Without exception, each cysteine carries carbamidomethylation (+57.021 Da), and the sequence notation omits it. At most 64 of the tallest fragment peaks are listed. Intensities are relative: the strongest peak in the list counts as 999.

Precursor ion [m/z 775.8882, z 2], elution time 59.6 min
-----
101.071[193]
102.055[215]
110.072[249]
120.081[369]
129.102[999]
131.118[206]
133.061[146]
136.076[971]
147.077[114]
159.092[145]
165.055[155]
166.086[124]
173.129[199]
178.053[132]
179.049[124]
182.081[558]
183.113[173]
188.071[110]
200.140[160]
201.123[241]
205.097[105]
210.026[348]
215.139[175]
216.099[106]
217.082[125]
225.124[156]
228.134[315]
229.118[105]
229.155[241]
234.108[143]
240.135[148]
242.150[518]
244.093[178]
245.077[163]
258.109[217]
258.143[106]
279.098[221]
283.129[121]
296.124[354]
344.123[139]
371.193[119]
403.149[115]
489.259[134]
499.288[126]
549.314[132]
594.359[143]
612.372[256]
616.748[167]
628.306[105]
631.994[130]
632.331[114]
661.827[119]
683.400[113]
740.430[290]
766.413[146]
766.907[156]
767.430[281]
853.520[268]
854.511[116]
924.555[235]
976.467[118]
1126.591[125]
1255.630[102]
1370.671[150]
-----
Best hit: IQEKLQIASDENY, almost certain
Modifications: none; Molecular formula: C67H107N17O25; Calculated mass: 1549.7624 Da; Precursor mass error: -0.4 ppm; Matched intensity: 36%; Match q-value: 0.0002; From protein: Spectrin alpha chain, non-erythrocytic 1 (SPTAN1, Q13813); Residues: 60-72; Order not fixed by the main ion series: I1-Q2, S9-E11
Peaks accounted for:
-----
101.071[193] <Q immonium>
102.055[215] <E immonium>
110.072[249] <unknown>
120.081[369] <unknown>
129.102[999] <unknown>
131.118[206] <unknown>
133.061[146] <unknown>
136.076[971] <Y immonium>
147.077[114] <unknown>
159.092[145] <unknown>
165.055[155] <unknown>
166.086[124] <unknown>
173.129[199] <unknown>
178.053[132] <unknown>
179.049[124] <unknown>
182.081[558] <y1>
183.113[173] <unknown>
188.071[110] <unknown>
200.140[160] <unknown>
201.123[241] <unknown>
205.097[105] <unknown>
210.026[348] <unknown>
215.139[175] <unknown>
216.099[106] <unknown>
217.082[125] <unknown>
225.124[156] <b2-NH3>
228.134[315] <unknown>
229.118[105] <unknown>
229.155[241] <unknown>
234.108[143] <unknown>
240.135[148] <unknown>
242.150[518] <b2>
244.093[178] <unknown>
245.077[163] <unknown>
258.109[217] <unknown>
258.143[106] <unknown>
279.098[221] <y2-NH3>
283.129[121] <unknown>
296.124[354] <y2>
344.123[139] <unknown>
371.193[119] <b3>
403.149[115] <ASDE internal>
489.259[134] <unknown>
499.288[126] <b4>
549.314[132] <unknown>
594.359[143] <b5-H2O>
612.372[256] <b5>
616.748[167] <unknown>
628.306[105] <unknown>
631.994[130] <unknown>
632.331[114] <unknown>
661.827[119] <unknown>
683.400[113] <unknown>
740.430[290] <b6>
766.413[146] <unknown>
766.907[156] <unknown>
767.430[281] <unknown>
853.520[268] <b7>
854.511[116] <unknown>
924.555[235] <b8>
976.467[118] <unknown>
1126.591[125] <unknown>
1255.630[102] <unknown>
1370.671[150] <unknown>
-----

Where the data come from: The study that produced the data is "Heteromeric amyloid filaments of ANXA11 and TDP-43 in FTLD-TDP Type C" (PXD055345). The sample originates from Homo sapiens. Sample details: material: prefrontal cortex, sarkosyl-insoluble filament extract; clinical group: FTLD-TDP type C; extract: sarkosyl-insoluble, chymotrypsin digest; fraction: 1. Digestion: chymotrypsin. Fragmentation: HCD; instrument: Q Exactive Plus.